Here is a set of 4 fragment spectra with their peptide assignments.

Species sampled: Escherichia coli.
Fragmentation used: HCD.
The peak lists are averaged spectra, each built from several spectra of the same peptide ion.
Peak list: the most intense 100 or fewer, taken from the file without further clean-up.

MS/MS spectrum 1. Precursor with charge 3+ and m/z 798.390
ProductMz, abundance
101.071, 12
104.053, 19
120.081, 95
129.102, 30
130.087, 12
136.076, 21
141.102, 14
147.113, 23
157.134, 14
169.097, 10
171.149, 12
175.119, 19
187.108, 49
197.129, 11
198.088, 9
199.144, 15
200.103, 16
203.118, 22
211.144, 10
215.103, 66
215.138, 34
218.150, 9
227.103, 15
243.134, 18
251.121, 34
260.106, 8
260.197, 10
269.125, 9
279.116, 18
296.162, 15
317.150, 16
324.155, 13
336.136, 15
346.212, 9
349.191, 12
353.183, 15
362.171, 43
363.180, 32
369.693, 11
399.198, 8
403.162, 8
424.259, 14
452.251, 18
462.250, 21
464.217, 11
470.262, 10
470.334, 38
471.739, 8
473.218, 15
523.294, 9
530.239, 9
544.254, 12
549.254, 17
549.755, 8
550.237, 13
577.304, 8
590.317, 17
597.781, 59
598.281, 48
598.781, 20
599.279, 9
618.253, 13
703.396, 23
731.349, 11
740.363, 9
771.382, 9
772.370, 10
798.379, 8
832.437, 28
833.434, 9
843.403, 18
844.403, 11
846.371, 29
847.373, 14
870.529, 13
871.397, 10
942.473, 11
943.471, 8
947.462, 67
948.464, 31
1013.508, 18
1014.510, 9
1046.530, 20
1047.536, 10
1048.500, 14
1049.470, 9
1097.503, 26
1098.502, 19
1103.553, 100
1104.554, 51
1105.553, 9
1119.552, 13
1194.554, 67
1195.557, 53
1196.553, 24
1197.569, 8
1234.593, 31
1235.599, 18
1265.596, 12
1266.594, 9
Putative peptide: ELAGVAG(ox)C(cam)AVAIAPPEMYIDMAK
Estimated probability: 0.99
Cleavages seen: 11 of 22
Order taken from the database: E1-L2, A3-V5, A6-I12, P15-M17
Identified fragments: 104.053 = M immonium; 129.102 = y1-H2O+; 130.087 = y1-NH3+; 136.076 = Y immonium; 147.113 = y1+; 215.138 = a2+; 218.150 = y2+; 243.134 = b2+; 296.162 = b3-H2O+; 324.155 = internal PPE; 349.191 = y3+; 353.183 = b4-H2O+; 362.171 = y6-NH3++; 452.251 = b5-H2O+; 464.217 = y4+; 470.262 = b5+; 549.254 = y9++; 549.755 = y9++ M+1; 577.304 = y5+; 597.781 = y10++; 598.281 = y10++ M+1; 598.781 = y10++ M+2; 599.279 = y10++ M+3; 618.253 = internal PPEMY; 731.349 = internal PPEMYI; 740.363 = y6+; 798.379 = precursor+++; 1097.503 = y9+; 1098.502 = y9+ M+1; 1194.554 = y10+; 1195.557 = y10+ M+1; 1196.553 = y10+ M+2; 1197.569 = y10+ M+3; 1265.596 = y11+; 1266.594 = y11+ M+1

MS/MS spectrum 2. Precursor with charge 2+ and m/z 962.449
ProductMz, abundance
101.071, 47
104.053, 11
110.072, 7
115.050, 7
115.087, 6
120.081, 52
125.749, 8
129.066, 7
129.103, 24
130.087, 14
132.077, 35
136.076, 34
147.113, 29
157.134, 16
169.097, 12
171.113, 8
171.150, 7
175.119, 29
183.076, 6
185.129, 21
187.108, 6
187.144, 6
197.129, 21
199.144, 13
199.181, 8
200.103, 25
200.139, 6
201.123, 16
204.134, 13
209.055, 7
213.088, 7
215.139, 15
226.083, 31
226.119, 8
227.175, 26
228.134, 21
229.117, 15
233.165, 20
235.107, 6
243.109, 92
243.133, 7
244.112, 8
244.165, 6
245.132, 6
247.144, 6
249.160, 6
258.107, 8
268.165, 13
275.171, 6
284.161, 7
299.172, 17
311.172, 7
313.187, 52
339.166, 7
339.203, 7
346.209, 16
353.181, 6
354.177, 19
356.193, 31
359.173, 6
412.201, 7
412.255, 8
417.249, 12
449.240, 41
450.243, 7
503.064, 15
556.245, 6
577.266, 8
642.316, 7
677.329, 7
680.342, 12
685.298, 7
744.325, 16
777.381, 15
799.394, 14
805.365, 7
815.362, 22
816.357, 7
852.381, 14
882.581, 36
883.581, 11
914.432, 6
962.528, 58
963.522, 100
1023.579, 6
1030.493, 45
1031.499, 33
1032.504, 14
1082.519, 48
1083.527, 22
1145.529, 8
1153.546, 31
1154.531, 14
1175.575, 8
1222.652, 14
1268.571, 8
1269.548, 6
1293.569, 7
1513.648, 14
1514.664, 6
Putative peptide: NQIQFF(deam)DPQQMEAAQK
Estimated probability: 0.99
Cleavages seen: 10 of 15
Order taken from the database: N1-Q2, Q4-F5, P8-Q10, M11-E12
Identified fragments: 101.071 = Q immonium; 104.053 = M immonium; 120.081 = F immonium; 129.103 = y1-H2O+; 130.087 = y1-NH3+; 147.113 = y1+; 226.083 = b2-NH3+; 243.109 = b2+; 244.112 = b2+ M+1; 275.171 = y2+; 339.166 = b3-NH3+; 346.209 = y3+; 354.177 = internal PQQ; 356.193 = b3+; 417.249 = y4+; 677.329 = y6+; 685.298 = internal PQQMEA; 1030.493 = y9+; 1031.499 = y9+ M+1; 1032.504 = y9+ M+2; 1145.529 = y10+; 1293.569 = y11+

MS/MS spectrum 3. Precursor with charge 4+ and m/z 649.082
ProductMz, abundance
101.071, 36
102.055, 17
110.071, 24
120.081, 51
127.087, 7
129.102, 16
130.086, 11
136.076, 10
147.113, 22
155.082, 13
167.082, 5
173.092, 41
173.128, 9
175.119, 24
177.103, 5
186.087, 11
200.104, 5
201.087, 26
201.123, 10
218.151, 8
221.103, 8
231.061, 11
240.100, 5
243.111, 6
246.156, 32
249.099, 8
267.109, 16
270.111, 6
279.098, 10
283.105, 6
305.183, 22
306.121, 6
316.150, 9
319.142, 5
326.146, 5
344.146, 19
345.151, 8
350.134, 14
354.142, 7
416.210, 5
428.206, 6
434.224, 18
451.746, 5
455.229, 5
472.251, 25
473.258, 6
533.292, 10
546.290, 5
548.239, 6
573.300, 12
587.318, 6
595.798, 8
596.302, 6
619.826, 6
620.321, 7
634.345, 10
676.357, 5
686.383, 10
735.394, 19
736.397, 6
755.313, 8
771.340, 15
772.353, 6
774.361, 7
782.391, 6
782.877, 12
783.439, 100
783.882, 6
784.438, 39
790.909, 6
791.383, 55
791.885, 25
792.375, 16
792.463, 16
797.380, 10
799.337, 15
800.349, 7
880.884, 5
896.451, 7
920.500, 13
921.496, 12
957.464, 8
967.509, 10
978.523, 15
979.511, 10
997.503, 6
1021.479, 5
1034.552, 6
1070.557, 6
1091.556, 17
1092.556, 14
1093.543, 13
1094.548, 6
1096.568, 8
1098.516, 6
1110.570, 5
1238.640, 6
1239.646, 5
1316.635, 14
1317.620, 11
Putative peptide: M(ox)SLALQPALADDLFGNHPLTPEAR
Estimated probability: 0.98
Cleavages seen: 13 of 23
Order taken from the database: M1-Q6, P7-A10, P21-E22
Identified fragments: 101.071 = Q immonium; 102.055 = E immonium; 110.071 = H immonium; 120.081 = F immonium; 175.119 = y1+; 246.156 = y2+; 319.142 = internal FGN; 344.146 = internal DDL; 345.151 = internal DDL M+1; 451.746 = y8-H2O++; 455.229 = y4-NH3+; 472.251 = y4+; 473.258 = y4+ M+1; 546.290 = y10++; 573.300 = y5+; 619.826 = y11++; 620.321 = y11++ M+1; 676.357 = y12++; 686.383 = y6+; 782.391 = y14-H2O++; 782.877 = y14-NH3++; 783.439 = y7+; 784.438 = y7+ M+1; 791.383 = y14++; 791.885 = y14++ M+1; 792.375 = y14++ M+2; 920.500 = y8+; 921.496 = y8+ M+1; 967.509 = y18++; 1034.552 = y9+; 1091.556 = y10+; 1092.556 = y10+ M+1; 1093.543 = y10+ M+2; 1094.548 = y10+ M+3; 1110.570 = b11-NH3+; 1238.640 = y11+; 1239.646 = y11+ M+1

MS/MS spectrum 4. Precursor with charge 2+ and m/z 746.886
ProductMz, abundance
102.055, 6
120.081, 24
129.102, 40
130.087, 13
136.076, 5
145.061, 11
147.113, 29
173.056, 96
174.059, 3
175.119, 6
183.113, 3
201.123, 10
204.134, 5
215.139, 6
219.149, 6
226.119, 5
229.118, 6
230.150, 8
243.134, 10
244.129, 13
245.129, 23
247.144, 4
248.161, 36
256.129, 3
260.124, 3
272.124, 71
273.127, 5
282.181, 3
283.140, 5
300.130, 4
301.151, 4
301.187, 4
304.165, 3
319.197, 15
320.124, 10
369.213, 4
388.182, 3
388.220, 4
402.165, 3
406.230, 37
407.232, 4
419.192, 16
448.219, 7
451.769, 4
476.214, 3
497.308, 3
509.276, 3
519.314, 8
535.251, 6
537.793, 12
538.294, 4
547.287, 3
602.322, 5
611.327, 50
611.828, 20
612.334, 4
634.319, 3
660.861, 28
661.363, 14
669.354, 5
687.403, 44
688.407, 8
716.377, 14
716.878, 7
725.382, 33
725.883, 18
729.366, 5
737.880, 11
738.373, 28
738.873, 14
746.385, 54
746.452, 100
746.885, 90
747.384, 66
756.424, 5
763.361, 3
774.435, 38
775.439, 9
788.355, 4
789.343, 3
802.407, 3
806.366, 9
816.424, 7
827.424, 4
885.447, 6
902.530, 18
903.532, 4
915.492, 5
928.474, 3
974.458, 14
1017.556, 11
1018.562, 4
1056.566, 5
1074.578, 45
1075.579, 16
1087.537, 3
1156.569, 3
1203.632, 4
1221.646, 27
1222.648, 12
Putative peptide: (carb)-EVFGDKSPAISATK
Estimated probability: 0.99
Cleavages seen: 12 of 13
Order taken from the database: P8-A9
Identified fragments: 102.055 = E immonium; 120.081 = F immonium; 129.102 = y1-H2O+; 130.087 = y1-NH3+; 145.061 = a1+; 147.113 = y1+; 173.056 = b1+; 174.059 = b1+ M+1; 183.113 = internal IS-H2O; 201.123 = internal IS; 219.149 = internal VF-CO; 230.150 = y2-H2O+; 244.129 = a2+; 247.144 = internal VF; 248.161 = y2+; 256.129 = internal SPA; 260.124 = internal SAT; 272.124 = b2+; 273.127 = b2+ M+1; 282.181 = internal PAI; 301.151 = internal GDK; 301.187 = y3-H2O+; 304.165 = internal VFG; 319.197 = y3+; 320.124 = internal FGD; 369.213 = internal SPAI; 388.182 = internal GDKS; 388.220 = y4-H2O+; 406.230 = y4+; 407.232 = y4+ M+1; 419.192 = b3+; 448.219 = a4+; 451.769 = y9++; 476.214 = b4+; 519.314 = y5+; 537.793 = y11++; 538.294 = y11++ M+1; 602.322 = y12-H2O++; 611.327 = y12++; 611.828 = y12++ M+1; 612.334 = y12++ M+2; 660.861 = y13++; 661.363 = y13++ M+1; 687.403 = y7+; 688.407 = y7+ M+1; 737.880 = precursor-H2O++; 738.373 = precursor-NH3++; 738.873 = precursor-NH3++ M+1; 746.885 = precursor++; 747.384 = precursor++ M+1; 756.424 = y8-H2O+; 774.435 = y8+; 775.439 = y8+ M+1; 788.355 = b7-H2O+; 789.343 = b7-NH3+; 806.366 = b7+; 902.530 = y9+; 903.532 = y9+ M+1; 974.458 = b9+; 1017.556 = y10+; 1018.562 = y10+ M+1; 1056.566 = y11-H2O+; 1074.578 = y11+; 1075.579 = y11+ M+1; 1087.537 = b10+; 1156.569 = b11-H2O+; 1203.632 = y12-H2O+; 1221.646 = y12+; 1222.648 = y12+ M+1